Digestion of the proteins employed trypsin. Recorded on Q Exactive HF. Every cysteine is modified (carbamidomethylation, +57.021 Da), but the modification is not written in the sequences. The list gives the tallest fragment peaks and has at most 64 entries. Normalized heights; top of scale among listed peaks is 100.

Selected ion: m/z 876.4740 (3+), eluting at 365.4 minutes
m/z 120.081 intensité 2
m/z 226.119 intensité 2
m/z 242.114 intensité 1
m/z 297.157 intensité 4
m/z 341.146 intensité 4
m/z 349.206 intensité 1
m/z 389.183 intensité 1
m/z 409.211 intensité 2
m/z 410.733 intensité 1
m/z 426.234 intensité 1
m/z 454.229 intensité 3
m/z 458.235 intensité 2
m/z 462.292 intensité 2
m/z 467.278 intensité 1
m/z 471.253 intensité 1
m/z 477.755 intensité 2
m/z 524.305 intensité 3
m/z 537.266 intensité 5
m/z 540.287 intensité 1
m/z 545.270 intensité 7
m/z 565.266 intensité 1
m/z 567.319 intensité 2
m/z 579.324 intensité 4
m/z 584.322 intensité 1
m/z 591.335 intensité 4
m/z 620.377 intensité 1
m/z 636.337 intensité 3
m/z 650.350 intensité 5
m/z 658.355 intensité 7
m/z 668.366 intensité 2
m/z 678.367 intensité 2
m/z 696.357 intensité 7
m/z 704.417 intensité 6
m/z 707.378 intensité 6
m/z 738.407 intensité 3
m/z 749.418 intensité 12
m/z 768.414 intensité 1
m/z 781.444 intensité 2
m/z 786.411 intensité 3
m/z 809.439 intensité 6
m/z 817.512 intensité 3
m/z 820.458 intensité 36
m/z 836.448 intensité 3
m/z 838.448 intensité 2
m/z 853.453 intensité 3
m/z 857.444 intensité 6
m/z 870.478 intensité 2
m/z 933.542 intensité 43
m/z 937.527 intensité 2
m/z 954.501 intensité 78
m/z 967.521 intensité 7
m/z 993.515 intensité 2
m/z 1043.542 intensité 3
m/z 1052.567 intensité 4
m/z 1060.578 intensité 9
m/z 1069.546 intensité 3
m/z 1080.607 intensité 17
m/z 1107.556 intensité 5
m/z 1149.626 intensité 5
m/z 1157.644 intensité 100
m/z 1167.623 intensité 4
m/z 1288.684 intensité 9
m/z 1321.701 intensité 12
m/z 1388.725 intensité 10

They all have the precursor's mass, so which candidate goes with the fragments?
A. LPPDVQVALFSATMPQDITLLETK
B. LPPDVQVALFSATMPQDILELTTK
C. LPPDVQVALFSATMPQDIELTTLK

Choice B, LPPDVQVALFSATMPQDILELTTK.

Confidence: good, 95%
Assignments:
* 120.081 = imm F
* 226.119 = internal PQ
* 341.146 = internal PQD
* 349.206 = y3
* 409.211 = internal PPDV
* 454.229 = internal PQDI
* 462.292 = y4
* 537.266 = internal PPDVQ
* 579.324 = y10++
* 591.335 = y5
* 636.337 = y11-NH3++
* 650.350 = b6
* 696.357 = internal PQDILE
* 704.417 = y6
* 749.418 = b7
* 817.512 = y7
* 820.458 = b8
* 870.478 = p-H2O+++
* 933.542 = b9
* 1060.578 = y9
* 1080.607 = b10
* 1149.626 = b11-H2O
* 1157.644 = y10
* 1167.623 = b11
* 1288.684 = y11
* 1321.701 = b13-H2O